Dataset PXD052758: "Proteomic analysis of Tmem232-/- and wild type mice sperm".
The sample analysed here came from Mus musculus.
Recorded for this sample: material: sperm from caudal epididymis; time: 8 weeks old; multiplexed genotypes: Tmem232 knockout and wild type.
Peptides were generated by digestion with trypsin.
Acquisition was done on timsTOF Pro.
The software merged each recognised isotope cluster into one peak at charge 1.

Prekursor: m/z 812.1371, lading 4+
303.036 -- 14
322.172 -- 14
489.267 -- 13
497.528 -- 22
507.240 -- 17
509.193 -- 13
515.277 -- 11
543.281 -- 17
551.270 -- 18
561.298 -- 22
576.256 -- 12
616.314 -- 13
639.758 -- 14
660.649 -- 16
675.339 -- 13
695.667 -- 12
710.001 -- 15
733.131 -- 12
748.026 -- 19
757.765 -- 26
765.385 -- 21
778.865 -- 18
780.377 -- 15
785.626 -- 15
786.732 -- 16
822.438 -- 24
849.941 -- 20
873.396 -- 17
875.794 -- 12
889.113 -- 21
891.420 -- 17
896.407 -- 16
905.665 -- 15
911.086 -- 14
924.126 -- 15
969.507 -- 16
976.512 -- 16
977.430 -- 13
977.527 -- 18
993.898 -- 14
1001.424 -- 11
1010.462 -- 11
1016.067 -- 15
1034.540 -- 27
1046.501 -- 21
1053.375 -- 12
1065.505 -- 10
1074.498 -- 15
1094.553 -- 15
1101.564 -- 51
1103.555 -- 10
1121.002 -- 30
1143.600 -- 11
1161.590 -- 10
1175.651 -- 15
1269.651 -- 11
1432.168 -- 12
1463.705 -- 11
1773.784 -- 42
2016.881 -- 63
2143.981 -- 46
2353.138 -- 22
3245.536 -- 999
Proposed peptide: C(+57.02)VVRVEEC(+57.02)RGPVDC(+57.02)GWGKPISENLDSAR (prob. 90%)
Modifications: carbamidomethylation on C1, carbamidomethylation on C8 and carbamidomethylation on C14
Monoisotopic mass: 3244.5176 Da
Error: +0.5 ppm
Share of listed intensity explained: 64%
Backbone bonds with an ion: 10 of 27
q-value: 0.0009
Source protein: Sperm acrosome membrane-associated protein 1 (Spaca1, Q9DA48)
Protein positions: 118-145
Neutral mass: 3244.519 Da
Identified fragments: 515.277 [b4]; 543.281 [y5-18]; 551.270 [y10^2]; 561.298 [y5]; 675.339 [y6]; 748.026 [b19^3]; 765.385 [y14^2]; 778.865 [b13^2]; 873.396 [y8-18]; 891.420 [y8]; 911.086 [y24^3]; 1101.564 [y10]; 1269.651 [y12-17]; 1773.784 [b15]; 2016.881 [b17]; 3245.536 [p]